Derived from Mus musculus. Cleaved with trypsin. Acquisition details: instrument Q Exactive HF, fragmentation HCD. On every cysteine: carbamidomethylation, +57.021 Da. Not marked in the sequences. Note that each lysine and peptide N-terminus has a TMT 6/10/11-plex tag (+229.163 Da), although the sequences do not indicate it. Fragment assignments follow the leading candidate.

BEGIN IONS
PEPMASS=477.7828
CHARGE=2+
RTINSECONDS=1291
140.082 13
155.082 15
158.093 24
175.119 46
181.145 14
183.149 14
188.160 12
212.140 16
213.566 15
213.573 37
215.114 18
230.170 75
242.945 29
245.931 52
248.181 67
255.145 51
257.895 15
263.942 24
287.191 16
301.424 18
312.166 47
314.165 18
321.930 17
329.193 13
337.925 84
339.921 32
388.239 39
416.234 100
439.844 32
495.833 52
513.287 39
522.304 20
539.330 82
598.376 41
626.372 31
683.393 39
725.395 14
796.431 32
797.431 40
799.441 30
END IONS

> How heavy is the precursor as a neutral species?
Applying (m/z − 1.00728) × 2 yields 953.551 Da.

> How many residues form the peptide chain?
Its length is 7 residues.

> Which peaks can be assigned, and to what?
175.119 (y1 +R) | 329.193 (y3 +GP) | 539.330 (y5 +PL) | 287.191 (b1 +G) | 416.234 (b2 +E) | 513.287 (b3 +P) | 626.372 (b4 +L) | 683.393 (b5 +G) | 158.093 (y1-NH3) | 255.145 (y2-NH3) | 312.166 (y3-NH3) | 522.304 (y5-NH3) | 388.239 (a2) | 598.376 (a4) | 230.170 (whole tag)

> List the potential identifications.
1) GEPLGPR, 0.99